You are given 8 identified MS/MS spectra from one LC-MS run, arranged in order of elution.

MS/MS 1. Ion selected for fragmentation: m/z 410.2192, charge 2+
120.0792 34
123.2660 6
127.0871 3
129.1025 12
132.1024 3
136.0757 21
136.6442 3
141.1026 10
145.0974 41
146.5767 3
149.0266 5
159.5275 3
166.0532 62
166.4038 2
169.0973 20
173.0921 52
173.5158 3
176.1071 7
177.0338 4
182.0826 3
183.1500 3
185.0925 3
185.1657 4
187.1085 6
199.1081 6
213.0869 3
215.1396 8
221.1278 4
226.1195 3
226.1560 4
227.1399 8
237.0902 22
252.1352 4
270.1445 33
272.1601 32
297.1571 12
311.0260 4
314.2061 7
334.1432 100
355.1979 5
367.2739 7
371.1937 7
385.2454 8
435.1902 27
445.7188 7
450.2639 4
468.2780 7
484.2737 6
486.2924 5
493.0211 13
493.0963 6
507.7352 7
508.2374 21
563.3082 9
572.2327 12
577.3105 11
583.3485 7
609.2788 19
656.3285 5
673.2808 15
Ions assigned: 141.1026 = int. PA-CO, 145.0974 = a2, 166.0532 = y1, 169.0973 = int. PA, 173.0921 = b2, 199.1081 = int. TP, 215.1396 = int. IT, 237.0902 = y2, 270.1445 = y3-CH4SO, 272.1601 = b3, 314.2061 = int. VIT, 334.1432 = y3, 371.1937 = y4-CH4SO, 385.2454 = b4, 435.1902 = y4, 468.2780 = b5-H2O, 484.2737 = y5-CH4SO, 486.2924 = b5, 583.3485 = b6
Likeliest peptide: TAVITPAM[+15.9949] - almost certain, 99%
Modified residues: oxidation on M8
Monoisotopic mass: 818.4208 Da

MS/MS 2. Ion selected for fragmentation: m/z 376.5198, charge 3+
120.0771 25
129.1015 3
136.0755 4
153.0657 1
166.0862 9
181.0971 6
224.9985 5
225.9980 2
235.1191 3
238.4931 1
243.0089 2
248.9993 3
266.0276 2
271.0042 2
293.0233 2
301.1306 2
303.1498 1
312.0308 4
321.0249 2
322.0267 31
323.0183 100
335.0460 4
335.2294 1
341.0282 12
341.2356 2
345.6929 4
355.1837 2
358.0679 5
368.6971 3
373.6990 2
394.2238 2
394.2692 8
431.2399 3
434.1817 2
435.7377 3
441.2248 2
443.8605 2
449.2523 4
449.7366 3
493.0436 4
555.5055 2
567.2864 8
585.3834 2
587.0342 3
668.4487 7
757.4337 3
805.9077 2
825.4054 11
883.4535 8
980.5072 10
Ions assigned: 166.0862 = y1, 181.0971 = b2-CH4SO, 355.1837 = p-CH4SO^3, 373.6990 = y6^2, 825.4054 = b7, 883.4535 = y7, 980.5072 = y8
Likeliest peptide: M[+15.9949]PHRISSHF - highly likely, 90%
Modified residues: oxidation on M1
Monoisotopic mass: 1126.5342 Da

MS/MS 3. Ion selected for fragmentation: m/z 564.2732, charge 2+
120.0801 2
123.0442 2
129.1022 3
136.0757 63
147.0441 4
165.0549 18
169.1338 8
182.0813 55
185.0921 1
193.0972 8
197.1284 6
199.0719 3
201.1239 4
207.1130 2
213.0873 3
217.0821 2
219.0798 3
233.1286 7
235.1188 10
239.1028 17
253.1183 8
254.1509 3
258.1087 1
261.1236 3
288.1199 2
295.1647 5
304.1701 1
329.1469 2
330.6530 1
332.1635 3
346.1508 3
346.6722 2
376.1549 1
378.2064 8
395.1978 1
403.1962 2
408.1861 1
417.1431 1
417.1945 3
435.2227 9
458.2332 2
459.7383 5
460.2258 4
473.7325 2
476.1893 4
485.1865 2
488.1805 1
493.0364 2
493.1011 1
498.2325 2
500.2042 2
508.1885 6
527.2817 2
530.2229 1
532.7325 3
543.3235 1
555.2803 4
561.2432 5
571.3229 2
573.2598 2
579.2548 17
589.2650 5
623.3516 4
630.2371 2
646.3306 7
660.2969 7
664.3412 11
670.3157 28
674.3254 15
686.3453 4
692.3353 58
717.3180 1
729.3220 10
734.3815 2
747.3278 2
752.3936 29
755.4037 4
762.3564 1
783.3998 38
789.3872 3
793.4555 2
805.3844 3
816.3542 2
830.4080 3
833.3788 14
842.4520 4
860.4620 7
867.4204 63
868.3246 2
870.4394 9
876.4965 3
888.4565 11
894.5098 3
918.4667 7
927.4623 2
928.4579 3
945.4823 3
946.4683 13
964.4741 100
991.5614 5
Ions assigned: 136.0757 = Imm-Y, 182.0813 = y1, 185.0921 = int. PD-CO, 213.0873 = int. PD, 233.1286 = a2, 261.1236 = b2, 295.1647 = y2, 376.1549 = b3, 408.1861 = b7-H2O^2, 417.1945 = b7^2, 458.2332 = int. ERTA, 473.7325 = b8^2, 498.2325 = int. PDER, 623.3516 = y5, 670.3157 = int. PDERTA, 734.3815 = y6-H2O, 752.3936 = y6, 805.3844 = a7, 816.3542 = b7-NH3, 833.3788 = b7, 867.4204 = y7, 918.4667 = a8, 928.4579 = b8-H2O, 946.4683 = b8, 964.4741 = y8
Likeliest peptide: YPDERTALY - almost certain, 99%
Modified residues: none
Monoisotopic mass: 1126.5295 Da
Further peaks fit a co-eluting peptide: HPETNLPVGY (2+), giving 235.1188 = b2, 239.1028 = y2, 435.2227 = y4, 579.2548 = b5, 692.3353 = b6, 789.3872 = b7, 888.4565 = b8, 945.4823 = b9

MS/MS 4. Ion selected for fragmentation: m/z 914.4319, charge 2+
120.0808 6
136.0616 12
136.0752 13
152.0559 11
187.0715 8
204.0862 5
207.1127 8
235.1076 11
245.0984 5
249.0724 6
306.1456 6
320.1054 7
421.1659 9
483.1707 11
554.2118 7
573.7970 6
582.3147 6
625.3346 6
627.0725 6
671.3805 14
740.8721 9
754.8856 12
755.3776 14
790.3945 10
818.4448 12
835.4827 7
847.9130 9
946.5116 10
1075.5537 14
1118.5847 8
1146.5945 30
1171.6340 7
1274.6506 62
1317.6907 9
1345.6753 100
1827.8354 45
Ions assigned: 120.0808 = Imm-F, 136.0752 = Imm-Y, 187.0715 = int. AD, 207.1127 = int. AY-CO, 235.1076 = int. AY, 249.0724 = y2, 306.1456 = int. AYA, 320.1054 = y3, 483.1707 = y4, 554.2118 = y5, 573.7970 = b10^2, 671.3805 = b6, 754.8856 = b13^2, 790.3945 = b14^2, 818.4448 = b7, 847.9130 = b15^2, 946.5116 = b8, 1075.5537 = b9, 1146.5945 = b10, 1274.6506 = b11, 1317.6907 = a12, 1345.6753 = b12
Likeliest peptide: SKRAVEFQEAQAYADD - almost certain, 99%
Modified residues: none
Monoisotopic mass: 1826.8435 Da

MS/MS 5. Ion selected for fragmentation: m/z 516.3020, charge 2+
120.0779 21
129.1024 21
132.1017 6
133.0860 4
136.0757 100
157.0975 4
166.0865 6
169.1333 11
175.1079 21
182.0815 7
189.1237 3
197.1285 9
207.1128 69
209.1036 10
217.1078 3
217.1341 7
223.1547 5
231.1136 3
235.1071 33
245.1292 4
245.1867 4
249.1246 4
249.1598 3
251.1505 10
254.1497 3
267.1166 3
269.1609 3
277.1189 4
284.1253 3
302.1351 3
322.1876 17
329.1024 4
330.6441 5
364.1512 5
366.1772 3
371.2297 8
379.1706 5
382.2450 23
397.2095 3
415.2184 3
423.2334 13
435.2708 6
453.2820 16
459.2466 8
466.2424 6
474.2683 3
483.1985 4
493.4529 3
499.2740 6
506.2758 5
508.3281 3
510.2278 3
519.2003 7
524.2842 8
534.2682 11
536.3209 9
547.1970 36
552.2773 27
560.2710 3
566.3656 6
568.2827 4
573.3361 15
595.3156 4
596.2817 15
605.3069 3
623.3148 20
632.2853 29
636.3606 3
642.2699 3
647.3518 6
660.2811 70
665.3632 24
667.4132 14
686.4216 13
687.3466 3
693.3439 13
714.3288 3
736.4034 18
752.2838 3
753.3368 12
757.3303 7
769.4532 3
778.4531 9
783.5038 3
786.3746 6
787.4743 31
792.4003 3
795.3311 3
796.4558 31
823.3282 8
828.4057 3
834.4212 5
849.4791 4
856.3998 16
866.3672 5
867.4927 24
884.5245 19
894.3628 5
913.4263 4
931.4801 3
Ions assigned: 132.1017 = y1, 189.1237 = y2, 217.1341 = a2, 245.1292 = b2, 474.2683 = y4, 573.3361 = y5, 686.4216 = y6, 769.4532 = y7-H2O, 787.4743 = y7, 867.4927 = y8-NH3, 884.5245 = y8
Likeliest peptide: FPTIVERGL - highly likely, 90%
Modified residues: none
Monoisotopic mass: 1030.5811 Da
Further peaks fit a co-eluting peptide: M[+15.9949]FDHIPVGV (2+), giving 175.1079 = y2, 371.2297 = y4, 547.1970 = b4, 660.2811 = b5, 736.4034 = y7, 757.3303 = b6, 856.3998 = b7, 913.4263 = b8

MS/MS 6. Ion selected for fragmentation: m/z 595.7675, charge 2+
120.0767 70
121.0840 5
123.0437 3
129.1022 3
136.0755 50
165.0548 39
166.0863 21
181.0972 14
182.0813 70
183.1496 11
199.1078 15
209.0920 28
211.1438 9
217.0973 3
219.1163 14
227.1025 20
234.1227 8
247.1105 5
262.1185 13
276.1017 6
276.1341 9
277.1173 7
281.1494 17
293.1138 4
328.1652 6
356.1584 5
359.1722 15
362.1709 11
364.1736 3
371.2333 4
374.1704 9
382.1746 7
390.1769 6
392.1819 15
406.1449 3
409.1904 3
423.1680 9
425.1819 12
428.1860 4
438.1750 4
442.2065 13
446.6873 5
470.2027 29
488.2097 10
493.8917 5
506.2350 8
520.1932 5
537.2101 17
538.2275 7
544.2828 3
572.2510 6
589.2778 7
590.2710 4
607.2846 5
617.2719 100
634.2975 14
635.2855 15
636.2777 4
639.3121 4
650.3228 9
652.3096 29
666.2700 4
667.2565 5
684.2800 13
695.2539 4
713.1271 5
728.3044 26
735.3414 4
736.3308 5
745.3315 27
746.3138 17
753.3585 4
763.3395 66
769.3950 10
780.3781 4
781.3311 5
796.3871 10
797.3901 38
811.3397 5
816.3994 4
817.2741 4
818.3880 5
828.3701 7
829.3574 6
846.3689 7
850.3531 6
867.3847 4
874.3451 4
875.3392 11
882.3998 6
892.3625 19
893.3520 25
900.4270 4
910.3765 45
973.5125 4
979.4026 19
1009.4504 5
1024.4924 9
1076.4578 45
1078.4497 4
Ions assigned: 136.0755 = Imm-Y, 182.0813 = y1, 199.1078 = a2, 209.0920 = b2-H2O, 219.1163 = int. M[+15.9949]V-CO, 227.1025 = b2, 234.1227 = int. FN-CO, 247.1105 = int. M[+15.9949]V, 262.1185 = int. FN, 276.1017 = int. QM[+15.9949], 276.1341 = int. FQ, 281.1494 = y2, 356.1584 = b3-H2O, 359.1722 = int. PFN, 374.1704 = b3, 390.1769 = int. NFQ, 423.1680 = int. FQM[+15.9949], 428.1860 = y3, 470.2027 = b4-H2O, 488.2097 = b4, 537.2101 = int. NFQM[+15.9949], 607.2846 = a5, 617.2719 = b5-H2O, 634.2975 = int. PFNFQ, 635.2855 = b5, 639.3121 = y5-CH4SO, 735.3414 = a6, 745.3315 = b6-H2O, 746.3138 = b6-NH3, 753.3585 = y6-CH4SO, 763.3395 = b6, 781.3311 = int. PFNFQM[+15.9949], 892.3625 = b7-H2O, 893.3520 = b7-NH3, 900.4270 = y7-CH4SO, 910.3765 = b7, 1009.4504 = b8
Likeliest peptide: EPFNFQM[+15.9949]VY - almost certain, 99%
Modified residues: oxidation on M7
Monoisotopic mass: 1189.5114 Da

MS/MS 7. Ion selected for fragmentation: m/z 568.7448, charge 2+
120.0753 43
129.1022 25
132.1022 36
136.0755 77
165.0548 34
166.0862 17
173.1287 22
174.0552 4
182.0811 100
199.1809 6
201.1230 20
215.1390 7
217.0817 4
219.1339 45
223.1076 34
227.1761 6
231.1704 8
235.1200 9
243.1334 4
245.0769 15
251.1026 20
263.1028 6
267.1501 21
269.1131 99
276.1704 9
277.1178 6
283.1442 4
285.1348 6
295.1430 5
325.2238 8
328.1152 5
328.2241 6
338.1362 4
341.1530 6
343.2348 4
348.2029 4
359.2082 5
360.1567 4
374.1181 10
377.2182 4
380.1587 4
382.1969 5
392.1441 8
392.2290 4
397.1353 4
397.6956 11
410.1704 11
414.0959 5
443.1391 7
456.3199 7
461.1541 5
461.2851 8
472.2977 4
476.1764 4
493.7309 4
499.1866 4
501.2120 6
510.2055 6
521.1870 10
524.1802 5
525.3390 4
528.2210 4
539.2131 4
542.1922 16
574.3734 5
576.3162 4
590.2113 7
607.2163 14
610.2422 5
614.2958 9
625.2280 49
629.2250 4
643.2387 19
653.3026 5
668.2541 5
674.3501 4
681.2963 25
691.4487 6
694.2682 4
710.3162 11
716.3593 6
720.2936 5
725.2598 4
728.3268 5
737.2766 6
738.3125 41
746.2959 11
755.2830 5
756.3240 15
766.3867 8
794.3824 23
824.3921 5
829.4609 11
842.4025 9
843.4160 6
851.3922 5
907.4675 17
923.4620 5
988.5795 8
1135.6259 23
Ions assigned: 132.1022 = y1, 136.0755 = Imm-Y, 201.1230 = y2-H2O, 219.1339 = y2, 267.1501 = a2, 295.1430 = b2, 382.1969 = y3, 410.1704 = b3, 539.2131 = b4, 668.2541 = b5, 737.2766 = b6-H2O, 755.2830 = b6
Likeliest peptide: FFDEESYSL - almost certain, 99%
Modified residues: none
Monoisotopic mass: 1135.4710 Da

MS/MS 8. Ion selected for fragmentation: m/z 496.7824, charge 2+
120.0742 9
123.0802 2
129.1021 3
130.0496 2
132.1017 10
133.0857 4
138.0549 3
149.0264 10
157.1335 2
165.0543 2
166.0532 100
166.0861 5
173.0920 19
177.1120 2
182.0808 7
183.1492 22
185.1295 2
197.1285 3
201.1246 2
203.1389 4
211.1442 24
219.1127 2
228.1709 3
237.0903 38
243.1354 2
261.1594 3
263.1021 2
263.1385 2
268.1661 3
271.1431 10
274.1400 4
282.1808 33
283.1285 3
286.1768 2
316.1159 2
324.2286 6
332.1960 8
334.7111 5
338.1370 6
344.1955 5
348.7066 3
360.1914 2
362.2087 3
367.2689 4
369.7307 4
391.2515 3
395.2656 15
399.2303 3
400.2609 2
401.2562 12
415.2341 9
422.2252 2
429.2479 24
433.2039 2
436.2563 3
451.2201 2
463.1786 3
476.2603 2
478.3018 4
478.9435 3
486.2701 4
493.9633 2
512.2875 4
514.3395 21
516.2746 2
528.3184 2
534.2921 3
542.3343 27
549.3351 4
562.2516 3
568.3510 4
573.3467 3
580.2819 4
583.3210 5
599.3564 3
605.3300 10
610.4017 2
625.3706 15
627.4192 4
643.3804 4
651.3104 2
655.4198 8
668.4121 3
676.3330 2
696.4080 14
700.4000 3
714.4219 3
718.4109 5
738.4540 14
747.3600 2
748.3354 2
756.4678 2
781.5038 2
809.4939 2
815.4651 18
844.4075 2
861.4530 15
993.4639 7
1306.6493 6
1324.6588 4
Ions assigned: 166.0532 = y1, 173.0920 = y2-CH4SO, 183.1492 = a2, 211.1442 = b2, 237.0903 = y2, 268.1661 = int. LTA-H2O, 274.1400 = y3-CH4SO, 282.1808 = int. PLA, 286.1768 = int. LTA, 324.2286 = b3, 332.1960 = int. LAF, 338.1370 = y3, 344.1955 = int. FLT-H2O, 362.2087 = int. FLT, 367.2689 = a4, 395.2656 = b4, 429.2479 = int. PLAF, 451.2201 = y4, 514.3395 = a5, 534.2921 = y5-CH4SO, 542.3343 = b5, 580.2819 = y5-H2O, 605.3300 = y6-CH4SO, 627.4192 = a6, 643.3804 = int. PLAFLT, 655.4198 = b6, 718.4109 = y7-CH4SO, 738.4540 = b7-H2O, 756.4678 = b7, 809.4939 = b8-H2O, 815.4651 = y8-CH4SO, 861.4530 = y8-H2O
Likeliest peptide: LPLAFLTAM[+15.9949] - almost certain, 99%
Modified residues: oxidation on M9
Monoisotopic mass: 991.5412 Da

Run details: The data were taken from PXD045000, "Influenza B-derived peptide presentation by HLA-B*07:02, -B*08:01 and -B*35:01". Species sampled: Homo sapiens. The analysis was done without digesting the sample with a protease. Data acquired on Q Exactive.